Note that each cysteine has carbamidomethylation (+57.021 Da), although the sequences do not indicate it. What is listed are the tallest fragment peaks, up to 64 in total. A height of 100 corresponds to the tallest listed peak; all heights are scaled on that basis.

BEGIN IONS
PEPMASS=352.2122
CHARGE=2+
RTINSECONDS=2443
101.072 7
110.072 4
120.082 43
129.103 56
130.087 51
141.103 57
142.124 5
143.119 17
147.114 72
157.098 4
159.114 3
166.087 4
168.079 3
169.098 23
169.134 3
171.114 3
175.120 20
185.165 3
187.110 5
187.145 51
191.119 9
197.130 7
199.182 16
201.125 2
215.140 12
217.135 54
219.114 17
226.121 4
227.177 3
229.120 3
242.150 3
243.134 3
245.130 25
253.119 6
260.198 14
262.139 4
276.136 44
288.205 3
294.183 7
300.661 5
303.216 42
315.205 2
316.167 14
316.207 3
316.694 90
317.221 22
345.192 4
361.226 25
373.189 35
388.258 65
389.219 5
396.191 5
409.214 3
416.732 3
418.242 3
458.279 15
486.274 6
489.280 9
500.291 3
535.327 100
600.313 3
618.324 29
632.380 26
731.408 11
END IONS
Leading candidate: APFAGIK (99%)
Precursor error: +4.8 ppm; Backbone bonds with an ion: 6 of 6; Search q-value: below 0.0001
Peak assignments: 147.114 is y1; 260.198 is y2; 317.221 is y3; 388.258 is y4; 535.327 is y5; 632.380 is y6; 316.694 is y6++; 169.098 is b2; 316.167 is b3; 129.103 is y1-H2O; 130.087 is y1-NH3; 141.103 is a2; 143.119 is int. GI-CO; 171.114 is int. GI; 191.119 is int. FA-CO; 217.135 is int. PF-CO; 219.114 is int. FA; 242.150 is int. AGI; 245.130 is int. PF; 276.136 is int. FAG; 373.189 is int. PFAG; 389.219 is int. FAGI; 486.274 is int. PFAGI; 120.082 is immonium F

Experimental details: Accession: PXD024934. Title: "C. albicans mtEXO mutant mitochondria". The biological material was derived from Candida albicans. The sample: material: isolated mitochondria; extract: FASP trypsin digest. Enzymatic digestion was performed using trypsin. Fragmentation: HCD; instrument: LTQ Orbitrap Elite.